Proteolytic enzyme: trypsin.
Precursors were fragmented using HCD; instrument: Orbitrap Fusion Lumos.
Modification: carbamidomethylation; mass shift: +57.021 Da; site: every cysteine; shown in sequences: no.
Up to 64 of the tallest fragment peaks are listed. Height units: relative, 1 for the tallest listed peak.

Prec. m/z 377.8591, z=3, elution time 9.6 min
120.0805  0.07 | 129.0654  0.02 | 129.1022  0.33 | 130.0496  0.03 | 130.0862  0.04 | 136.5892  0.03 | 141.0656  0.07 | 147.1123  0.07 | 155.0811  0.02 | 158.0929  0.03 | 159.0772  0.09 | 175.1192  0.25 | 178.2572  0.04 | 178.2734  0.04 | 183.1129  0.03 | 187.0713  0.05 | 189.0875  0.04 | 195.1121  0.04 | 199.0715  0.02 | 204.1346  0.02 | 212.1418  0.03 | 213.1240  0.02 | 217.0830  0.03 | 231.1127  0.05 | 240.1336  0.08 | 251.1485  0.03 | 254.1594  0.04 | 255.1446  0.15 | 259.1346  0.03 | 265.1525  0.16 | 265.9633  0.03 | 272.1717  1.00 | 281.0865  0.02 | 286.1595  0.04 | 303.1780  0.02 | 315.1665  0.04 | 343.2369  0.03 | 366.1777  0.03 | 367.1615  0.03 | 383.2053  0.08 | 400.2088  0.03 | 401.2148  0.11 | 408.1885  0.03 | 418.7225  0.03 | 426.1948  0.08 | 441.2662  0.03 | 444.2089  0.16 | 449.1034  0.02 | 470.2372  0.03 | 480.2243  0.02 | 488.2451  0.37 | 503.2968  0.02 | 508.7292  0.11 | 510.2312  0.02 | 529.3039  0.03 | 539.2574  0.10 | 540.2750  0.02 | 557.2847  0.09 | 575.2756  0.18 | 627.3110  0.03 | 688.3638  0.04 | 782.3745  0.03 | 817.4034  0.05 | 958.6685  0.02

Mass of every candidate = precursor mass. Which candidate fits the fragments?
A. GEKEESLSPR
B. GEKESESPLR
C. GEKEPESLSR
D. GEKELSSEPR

D
Looking at matched b and y ions, we get 8 for A, 6 for B, 6 for C and 12 for D.

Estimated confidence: 99%
Fragment matches: 272.1717 is y2; 488.2451 is y4; 175.1192 is y1; 575.2756 is y5; 444.2089 is b4; 255.1446 is y2-NH3; 401.2148 is y3; 159.0772 is a2; 426.1948 is b4-H2O; 383.2053 is y3-H2O; 187.0713 is b2; 817.4034 is y7; 688.3638 is y6; 254.1594 is y2-H2O; 315.1665 is b3; 189.0875 is internal-SE-CO; 136.5892 is y2^2; 470.2372 is y4-H2O; 366.1777 is b7^2; 158.0929 is y1-NH3; 217.0830 is internal-SE; 199.0715 is internal-SE-H2O